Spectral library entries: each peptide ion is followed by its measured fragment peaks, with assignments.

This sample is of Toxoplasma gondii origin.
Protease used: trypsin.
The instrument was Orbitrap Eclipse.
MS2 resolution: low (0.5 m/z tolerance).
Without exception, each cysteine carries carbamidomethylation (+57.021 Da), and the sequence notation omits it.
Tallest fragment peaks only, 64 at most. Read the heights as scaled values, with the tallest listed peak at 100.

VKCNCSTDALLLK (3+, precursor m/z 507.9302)
120.05 20
129.12 100 y1-H2O
130.07 35
133.02 20
147.14 72 y1
183.13 26
200.15 16
204.13 31
211.13 23
228.16 34 b2
244.14 15
260.29 32 y2
275.09 15
300.23 20
317.24 26
318.29 14
331.41 12
359.23 18
369.30 12
373.34 35 y3
376.28 17
385.81 15
401.35 15
409.35 12
413.14 18
414.26 12
430.33 17
457.26 16
472.25 18
473.26 12
476.30 15
482.40 14
486.33 24 y4
487.45 14
491.43 19
496.39 12
499.03 23
499.90 17
542.36 15
545.41 31
546.35 12
557.43 25 y5
558.58 15
560.20 13
645.41 17
672.47 32 y6
673.50 22
674.45 15
711.91 18 y12(2+)
712.99 12
769.50 21
770.44 18
771.46 14
773.54 30 y7
774.65 17 y7+i
787.47 16
788.48 77
789.43 34
868.55 23
869.51 18
885.49 19
886.53 18
902.56 56
903.55 24
Conf.: 99%

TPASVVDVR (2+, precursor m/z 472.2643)
84.03 44
85.97 73
102.04 19
110.04 11
120.11 13
129.14 33
133.05 12
136.14 12
141.10 18
147.19 13
169.07 27
171.06 34 a2
175.09 31 y1
183.17 17
185.14 19
199.13 32 b2
201.08 12
202.13 12
213.18 18
229.49 14
233.18 13
234.13 14
240.14 14
242.92 14
256.23 12 y2-H2O
258.12 11
270.07 15 b3
272.11 20
274.21 100 y2
276.13 13
278.73 64
303.32 22
313.49 16
327.23 12
349.24 16
355.27 14
368.35 13
389.06 18
400.33 14
405.95 19
412.92 12
418.28 13
422.05 35 y8(2+)
428.22 11
434.08 14
450.39 11
454.34 13
467.29 12
475.39 11
488.30 19 y4
514.59 15
557.23 12
569.39 13 y5-H2O
592.84 15
626.36 23
632.33 12
656.46 11
674.46 57 y6
675.43 29 y6+i
697.43 22
731.44 19
732.53 17
745.48 50 y7
746.49 25 y7+i
Conf.: 99%

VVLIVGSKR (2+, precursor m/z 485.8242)
84.02 37
86.09 48 immonium L/I
101.04 11
110.07 16
120.02 10
129.02 58
136.07 28
158.95 11
166.12 15
169.12 10
171.12 75 a2
175.13 40 y1
199.11 74 b2
200.19 11
209.09 12
213.12 10
226.05 12
227.22 17
235.14 23
244.15 10
253.11 13
269.13 13
270.09 12
286.29 34 y2-NH3
312.29 53 b3
330.40 13 y6(2+)
372.23 12
377.99 16
386.90 38 y7(2+)
390.30 10 y3
397.26 11
400.89 15
403.27 15
425.08 11
428.86 21
432.04 10
433.96 15
436.31 15 y8(2+)
447.38 54 y4
448.35 13 y4+i
453.65 34
468.39 15
474.29 29
476.42 13
480.05 16
512.36 19
520.33 9
537.35 41
546.39 96 y5
547.45 23 y5+i
557.88 10
571.40 69
572.41 21
585.26 9
641.32 16
659.47 61 y6
660.39 25 y6+i
709.49 42
756.45 41
757.41 17
772.58 100 y7
773.62 38 y7+i
872.68 10
884.60 11
Conf.: 99%

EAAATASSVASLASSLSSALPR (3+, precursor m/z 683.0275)
120.08 52
136.11 44
143.08 52
147.12 30
159.14 30
171.07 51
173.13 29 a2
175.15 36 y1
185.15 43
187.15 30
199.16 55
200.15 33
227.08 90
228.04 41
243.15 35
272.19 64 b3 or y2
314.17 45
315.06 28
430.28 30
444.04 28
452.16 30
456.26 34 y4
485.20 28
525.58 40
526.37 34
543.45 57 y5
560.47 35
569.46 46
570.45 30
584.40 40
630.45 58 y6
634.28 32
635.35 29
641.60 32
647.42 36
661.37 29 a8
664.41 36
665.37 80
666.32 33
673.55 49
674.32 34
689.51 28 b8
690.52 45
694.50 28
702.89 36
717.72 37
743.48 50 y7
823.53 35
833.72 54
876.68 31
917.66 70 y9
918.61 36 y9+i
928.60 28
978.63 28
988.63 63 y10
1049.63 47
1050.61 100
1051.65 42
1064.68 39
1065.72 29
1136.62 32
1137.64 89
1138.65 47
1266.70 54
Conf.: 99%